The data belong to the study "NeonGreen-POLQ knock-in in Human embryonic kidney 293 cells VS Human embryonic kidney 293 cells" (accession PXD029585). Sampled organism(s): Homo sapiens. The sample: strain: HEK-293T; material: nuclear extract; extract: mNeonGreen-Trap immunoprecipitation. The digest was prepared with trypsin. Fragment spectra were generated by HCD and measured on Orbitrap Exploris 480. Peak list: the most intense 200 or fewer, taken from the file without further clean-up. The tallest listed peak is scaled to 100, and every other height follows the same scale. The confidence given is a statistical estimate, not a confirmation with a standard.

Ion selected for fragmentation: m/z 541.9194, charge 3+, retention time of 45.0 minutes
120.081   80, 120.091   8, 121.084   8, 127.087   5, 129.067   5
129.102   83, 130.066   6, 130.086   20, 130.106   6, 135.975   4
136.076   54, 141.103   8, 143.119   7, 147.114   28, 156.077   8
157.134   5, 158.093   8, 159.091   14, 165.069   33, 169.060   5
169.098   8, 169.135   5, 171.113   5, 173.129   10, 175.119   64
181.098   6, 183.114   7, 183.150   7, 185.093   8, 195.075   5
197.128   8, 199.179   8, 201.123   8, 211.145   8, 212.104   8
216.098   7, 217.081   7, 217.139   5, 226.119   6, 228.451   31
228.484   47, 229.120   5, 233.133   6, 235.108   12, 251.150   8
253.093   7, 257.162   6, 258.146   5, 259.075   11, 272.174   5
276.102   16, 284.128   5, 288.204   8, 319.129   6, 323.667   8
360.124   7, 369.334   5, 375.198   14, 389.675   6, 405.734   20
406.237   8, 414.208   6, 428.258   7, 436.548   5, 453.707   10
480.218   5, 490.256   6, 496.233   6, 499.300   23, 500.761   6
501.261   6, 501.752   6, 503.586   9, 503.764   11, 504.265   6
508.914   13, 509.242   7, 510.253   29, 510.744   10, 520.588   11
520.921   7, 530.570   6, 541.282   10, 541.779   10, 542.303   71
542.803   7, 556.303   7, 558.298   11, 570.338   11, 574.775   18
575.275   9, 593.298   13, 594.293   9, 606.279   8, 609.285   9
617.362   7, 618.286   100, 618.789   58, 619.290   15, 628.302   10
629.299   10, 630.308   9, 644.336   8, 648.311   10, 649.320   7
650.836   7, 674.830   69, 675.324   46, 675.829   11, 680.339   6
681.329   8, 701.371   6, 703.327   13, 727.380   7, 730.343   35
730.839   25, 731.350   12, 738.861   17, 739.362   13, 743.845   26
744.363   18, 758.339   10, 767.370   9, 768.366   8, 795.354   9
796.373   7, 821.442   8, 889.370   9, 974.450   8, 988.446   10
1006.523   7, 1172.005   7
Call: M(+15.99)QLSEIMERDAER (prob. 99%)
Mods: oxidation on M1; Molecular formula: C64H110N20O25S2; Share of listed intensity explained: 31%; Bonds covered: 9 of 12; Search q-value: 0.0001; Organism: Homo sapiens; Precursor neutral mass: 1622.736 Da
Ion assignments: 158.093 = y1-NH3; 175.119 = y1; 212.104 = b2-CH4SO; 259.075 = b2-NH3; 276.102 = b2; 323.667 = y5²⁺; 375.198 = y3; 453.707 = y7²⁺; 510.253 = y8²⁺; 520.588 = precursor-CH4SO³⁺; 520.921 = precursor-CH4SO³⁺ isotope; 574.775 = y9²⁺; 575.275 = y9²⁺ isotope; 609.285 = y10-H2O²⁺; 618.286 = y10²⁺; 618.789 = y10²⁺ isotope; 619.290 = y10²⁺ 2nd isotope; 629.299 = y5-NH3; 674.830 = y11²⁺; 730.343 = y12-NH3²⁺; 730.839 = y12-NH3²⁺ isotope; 738.861 = y12²⁺; 739.362 = y12²⁺ isotope; 758.339 = y6-NH3; 889.370 = y7-NH3